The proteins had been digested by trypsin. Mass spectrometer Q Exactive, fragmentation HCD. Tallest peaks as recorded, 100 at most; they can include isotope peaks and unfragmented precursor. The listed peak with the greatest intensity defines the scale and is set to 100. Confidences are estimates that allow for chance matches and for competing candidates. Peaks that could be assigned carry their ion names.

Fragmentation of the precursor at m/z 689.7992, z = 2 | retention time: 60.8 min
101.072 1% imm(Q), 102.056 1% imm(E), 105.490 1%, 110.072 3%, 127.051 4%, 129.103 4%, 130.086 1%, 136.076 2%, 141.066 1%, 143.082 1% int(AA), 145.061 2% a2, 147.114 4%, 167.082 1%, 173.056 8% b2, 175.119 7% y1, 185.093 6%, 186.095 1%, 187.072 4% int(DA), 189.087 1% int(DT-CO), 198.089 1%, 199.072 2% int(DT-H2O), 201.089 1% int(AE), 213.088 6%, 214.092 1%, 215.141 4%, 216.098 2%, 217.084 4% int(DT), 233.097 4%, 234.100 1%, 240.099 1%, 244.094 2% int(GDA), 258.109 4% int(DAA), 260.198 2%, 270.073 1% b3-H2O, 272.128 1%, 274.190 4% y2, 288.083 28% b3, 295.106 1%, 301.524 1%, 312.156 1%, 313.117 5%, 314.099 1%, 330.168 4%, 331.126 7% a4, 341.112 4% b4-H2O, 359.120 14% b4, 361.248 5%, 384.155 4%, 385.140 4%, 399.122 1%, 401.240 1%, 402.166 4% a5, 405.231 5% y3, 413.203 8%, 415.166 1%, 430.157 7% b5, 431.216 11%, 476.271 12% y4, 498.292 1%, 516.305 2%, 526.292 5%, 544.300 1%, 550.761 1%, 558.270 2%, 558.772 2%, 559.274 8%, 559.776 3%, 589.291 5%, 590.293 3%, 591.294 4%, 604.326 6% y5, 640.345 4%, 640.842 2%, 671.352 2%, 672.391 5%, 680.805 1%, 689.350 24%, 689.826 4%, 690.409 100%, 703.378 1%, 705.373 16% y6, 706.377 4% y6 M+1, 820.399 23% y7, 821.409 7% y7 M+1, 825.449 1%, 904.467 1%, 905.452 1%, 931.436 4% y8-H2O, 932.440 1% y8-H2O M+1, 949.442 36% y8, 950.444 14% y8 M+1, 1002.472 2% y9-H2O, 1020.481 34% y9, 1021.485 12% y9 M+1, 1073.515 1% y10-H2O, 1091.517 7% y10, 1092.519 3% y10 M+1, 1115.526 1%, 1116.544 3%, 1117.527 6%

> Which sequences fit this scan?
DGDAAEDTQAMVR (99%)

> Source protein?
ATP-dependent RNA helicase DDX54 (DDX54, A0A8V0ZFN9, Gallus gallus), residues 39 to 51.

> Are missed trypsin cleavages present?
No.

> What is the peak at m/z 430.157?
The peak at m/z 430.157 is the ion b5, which here means the first 5 residues (DGDAA), charge 1+.

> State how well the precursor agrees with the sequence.
The calculated m/z equals 689.7988; accordingly, the error equals +0.6 ppm.